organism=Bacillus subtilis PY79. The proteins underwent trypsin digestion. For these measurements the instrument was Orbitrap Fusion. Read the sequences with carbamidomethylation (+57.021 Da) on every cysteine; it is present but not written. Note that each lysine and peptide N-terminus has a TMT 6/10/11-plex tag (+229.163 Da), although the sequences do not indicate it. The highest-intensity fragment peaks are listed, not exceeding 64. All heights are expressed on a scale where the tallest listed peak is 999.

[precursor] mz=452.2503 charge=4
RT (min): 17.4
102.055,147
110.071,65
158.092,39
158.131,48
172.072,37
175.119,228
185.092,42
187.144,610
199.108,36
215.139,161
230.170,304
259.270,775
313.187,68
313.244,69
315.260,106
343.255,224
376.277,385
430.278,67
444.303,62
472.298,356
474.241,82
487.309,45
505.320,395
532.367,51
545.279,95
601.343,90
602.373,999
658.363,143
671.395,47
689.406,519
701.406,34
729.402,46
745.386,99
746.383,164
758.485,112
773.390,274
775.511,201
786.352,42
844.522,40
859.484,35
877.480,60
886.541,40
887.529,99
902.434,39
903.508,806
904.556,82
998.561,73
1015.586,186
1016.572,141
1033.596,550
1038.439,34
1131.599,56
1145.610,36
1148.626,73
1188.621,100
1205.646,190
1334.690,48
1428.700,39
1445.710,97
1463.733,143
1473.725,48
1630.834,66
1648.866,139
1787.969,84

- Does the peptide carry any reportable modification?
  No.

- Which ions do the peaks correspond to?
  175.119,y1
775.511,y4
904.556,y5
1033.596,y6
1148.626,y7
1205.646,y8
1334.690,y9
1463.733,y10
343.255,b1
472.298,b2
601.343,b3
658.363,b4
773.390,b5
902.434,b6
158.092,y1-NH3
758.485,y4-NH3
886.541,y5-H2O
887.529,y5-NH3
1015.586,y6-H2O
1016.572,y6-NH3
1131.599,y7-NH3
1188.621,y8-NH3
1445.710,y10-H2O
315.260,a1
444.303,a2
102.055,imm. E
230.170,tag ion

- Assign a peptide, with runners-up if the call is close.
  IEEGDEESKRR (near certain, 99%)

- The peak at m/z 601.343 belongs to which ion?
  The peak at m/z 601.343 belongs to b3, i.e. the first 3 residues (IEE), charge 1+.